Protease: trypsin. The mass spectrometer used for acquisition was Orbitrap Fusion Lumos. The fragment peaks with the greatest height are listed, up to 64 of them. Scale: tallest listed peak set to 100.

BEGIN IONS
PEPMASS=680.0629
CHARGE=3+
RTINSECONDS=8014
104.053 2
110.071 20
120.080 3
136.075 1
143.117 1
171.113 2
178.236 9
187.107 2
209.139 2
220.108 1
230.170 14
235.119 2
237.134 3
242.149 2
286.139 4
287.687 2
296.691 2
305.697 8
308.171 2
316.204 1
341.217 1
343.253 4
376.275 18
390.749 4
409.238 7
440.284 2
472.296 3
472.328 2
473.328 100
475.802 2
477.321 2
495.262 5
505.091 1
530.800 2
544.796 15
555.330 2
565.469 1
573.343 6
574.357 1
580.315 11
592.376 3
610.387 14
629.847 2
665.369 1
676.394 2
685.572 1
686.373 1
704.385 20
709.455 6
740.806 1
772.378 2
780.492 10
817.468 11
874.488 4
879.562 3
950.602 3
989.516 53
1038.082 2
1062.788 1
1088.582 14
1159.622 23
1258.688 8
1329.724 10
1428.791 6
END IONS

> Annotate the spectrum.
| m/z | ion |
|---|---|
| 376.28 | y1+ |
| 473.33 | y2+ |
| 610.39 | y3+ |
| 305.70 | y3++ |
| 709.46 | y4+ |
| 780.49 | y5+ |
| 390.75 | y5++ |
| 879.56 | y6+ |
| 440.28 | y6++ |
| 950.60 | y7+ |
| 475.80 | y7++ |
| 343.25 | b1+ |
| 472.30 | b2+ |
| 573.34 | b3+ |
| 704.39 | b4+ |
| 817.47 | b5+ |
| 874.49 | b6+ |
| 989.52 | b7+ |
| 1088.58 | b8+ |
| 1159.62 | b9+ |
| 1258.69 | b10+ |
| 1329.72 | b11+ |
| 1428.79 | b12+ |
| 592.38 | y3-H2O+ |
| 555.33 | b3-H2O+ |
| 686.37 | b4-H2O+ |
| 143.12 | int LG-CO |
| 171.11 | int LG |
| 209.14 | int VH-CO |
| 235.12 | int HP |
| 237.13 | int VH |
| 242.15 | int AVA |
| 286.14 | int LGD |
| 308.17 | int AVH |
| 341.22 | int VAVA |
| 104.05 | imm(M) |
| 110.07 | imm(H) |
| 230.17 | intact tag |

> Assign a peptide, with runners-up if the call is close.
* [+229.1629]-IETMLGDVAVAVHPK[+229.1629]: 0.99

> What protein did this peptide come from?
Valine--tRNA ligase (VARS1, A0ABI7Y7N7), residues 539 to 553.